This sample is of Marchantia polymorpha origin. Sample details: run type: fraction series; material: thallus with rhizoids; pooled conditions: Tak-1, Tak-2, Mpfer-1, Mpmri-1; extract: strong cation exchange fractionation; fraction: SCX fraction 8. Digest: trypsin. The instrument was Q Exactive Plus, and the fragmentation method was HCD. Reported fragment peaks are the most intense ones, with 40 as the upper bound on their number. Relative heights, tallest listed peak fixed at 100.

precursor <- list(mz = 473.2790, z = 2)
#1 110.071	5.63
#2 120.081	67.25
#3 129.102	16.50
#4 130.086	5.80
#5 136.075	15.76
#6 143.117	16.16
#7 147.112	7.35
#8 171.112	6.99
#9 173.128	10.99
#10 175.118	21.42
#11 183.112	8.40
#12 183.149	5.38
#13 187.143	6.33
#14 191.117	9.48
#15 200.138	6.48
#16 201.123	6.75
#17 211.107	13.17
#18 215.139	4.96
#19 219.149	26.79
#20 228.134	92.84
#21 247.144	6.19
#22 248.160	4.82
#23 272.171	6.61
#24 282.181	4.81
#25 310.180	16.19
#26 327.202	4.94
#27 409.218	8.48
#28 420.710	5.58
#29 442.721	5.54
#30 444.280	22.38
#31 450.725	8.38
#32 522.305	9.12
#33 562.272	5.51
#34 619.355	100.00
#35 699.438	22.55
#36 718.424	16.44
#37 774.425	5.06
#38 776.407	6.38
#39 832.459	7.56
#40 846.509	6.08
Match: LNVPIYAR
Confidence: confident, 99%
Could also be: -
Modified residues: none; Calculated monoisotopic mass: 944.5444 Da; Precursor error: -1.0 ppm; Share of listed intensity explained: 50%; Backbone bonds with an ion: 6 of 7; Taxon: Marchantia polymorpha; Residues whose order the peaks leave open: Y6-A7
Matched peaks: {"y5": 619.36, "b2": 228.13, "y1": 175.12, "y6": 718.42, "y5²⁺": 310.18, "Y immonium": 136.08, "b2-NH3": 211.11, "y4": 522.31, "y3": 409.22, "y7": 832.46, "a2": 200.14, "b3": 327.20}